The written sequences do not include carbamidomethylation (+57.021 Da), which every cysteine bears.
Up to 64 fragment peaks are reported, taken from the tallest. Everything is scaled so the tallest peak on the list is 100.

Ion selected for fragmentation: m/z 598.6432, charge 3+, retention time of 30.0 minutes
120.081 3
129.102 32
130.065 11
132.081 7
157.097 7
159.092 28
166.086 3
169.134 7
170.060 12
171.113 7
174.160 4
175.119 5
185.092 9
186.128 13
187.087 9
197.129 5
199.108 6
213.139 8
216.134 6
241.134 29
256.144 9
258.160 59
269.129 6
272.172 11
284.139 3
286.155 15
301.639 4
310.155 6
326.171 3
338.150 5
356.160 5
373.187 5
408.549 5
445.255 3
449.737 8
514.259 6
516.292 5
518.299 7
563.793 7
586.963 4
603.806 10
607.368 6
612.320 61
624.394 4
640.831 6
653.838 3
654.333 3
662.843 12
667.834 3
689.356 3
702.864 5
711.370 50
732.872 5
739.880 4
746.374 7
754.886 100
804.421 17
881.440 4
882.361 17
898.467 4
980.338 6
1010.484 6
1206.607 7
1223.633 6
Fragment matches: {"int. SP-CO": 157.097, "imm(W)": 159.092, "int. PV-CO": 169.134, "int. PT-CO": 171.113, "y1": 175.119, "int. SP": 185.092, "int. PV": 197.129, "int. PT": 199.108, "a2": 258.160, "y2": 272.172, "b2": 286.155, "int. PVE": 326.171, "b3": 373.187, "y7^2": 449.737, "y8^2": 514.259, "y9^2": 563.793, "y10-NH3^2": 603.806, "y5-NH3": 607.368, "y10^2": 612.320, "y5": 624.394, "y11-H2O^2": 653.838, "y11-NH3^2": 654.333, "y11^2": 662.843, "y12^2": 711.370, "y13-NH3^2": 746.374, "y13^2": 754.886, "y14^2": 804.421, "y7-NH3": 881.440, "y7": 898.467, "y10-NH3": 1206.607, "y10": 1223.633}
Proposed sequence: WVSPTPVENCPVRPR - 0.99
Precursor mass error: +1.9 ppm
Matched intensity: 66%
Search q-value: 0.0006
Order not shown by the fragments: N9-C10, P11-R13

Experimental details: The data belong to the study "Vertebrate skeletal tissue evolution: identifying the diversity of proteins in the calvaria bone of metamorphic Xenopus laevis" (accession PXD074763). The origin of the sample is Xenopus laevis. Sample details: material: calvaria bone (frontoparietal); time: stage NF60 (metamorphic tadpole). The protease used was trypsin. Spectra from Q Exactive HF-X, fragmentation method HCD.